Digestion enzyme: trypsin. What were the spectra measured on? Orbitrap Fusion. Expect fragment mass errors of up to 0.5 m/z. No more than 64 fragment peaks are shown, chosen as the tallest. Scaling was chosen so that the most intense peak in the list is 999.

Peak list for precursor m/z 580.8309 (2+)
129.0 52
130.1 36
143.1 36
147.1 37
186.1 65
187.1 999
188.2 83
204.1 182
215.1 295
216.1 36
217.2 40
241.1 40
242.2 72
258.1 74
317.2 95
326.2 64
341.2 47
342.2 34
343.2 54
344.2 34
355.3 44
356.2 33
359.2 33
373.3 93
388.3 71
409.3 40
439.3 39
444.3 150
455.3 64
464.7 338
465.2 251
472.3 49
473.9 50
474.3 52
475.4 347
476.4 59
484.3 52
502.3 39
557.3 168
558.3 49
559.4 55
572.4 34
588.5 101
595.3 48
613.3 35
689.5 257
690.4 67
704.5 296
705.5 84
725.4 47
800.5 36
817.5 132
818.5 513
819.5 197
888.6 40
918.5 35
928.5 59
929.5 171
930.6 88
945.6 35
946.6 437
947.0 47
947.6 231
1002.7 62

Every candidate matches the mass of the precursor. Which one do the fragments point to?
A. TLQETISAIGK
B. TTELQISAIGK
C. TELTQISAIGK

Option A, TLQETISAIGK. The counts of b and y ions that match are 14 for A, 7 for B and 11 for C.

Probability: 99%
Peak annotations: 147.1: y1, 186.1: y2-H2O, 187.1: a2, 204.1: y2, 215.1: b2, 317.2: y3, 326.2: b3-NH3, 343.2: b3, 388.3: y4, 444.3: a4, 455.3: b4-NH3, 464.7: y9-H2O 2+, 472.3: b4, 473.9: y9 2+, 475.4: y5, 476.4: y5 iso1, 588.5: y6, 689.5: y7, 690.4: y7 iso1, 800.5: y8-H2O, 818.5: y8, 819.5: y8 iso1, 928.5: y9-H2O, 929.5: y9-NH3 or a9, 946.6: y9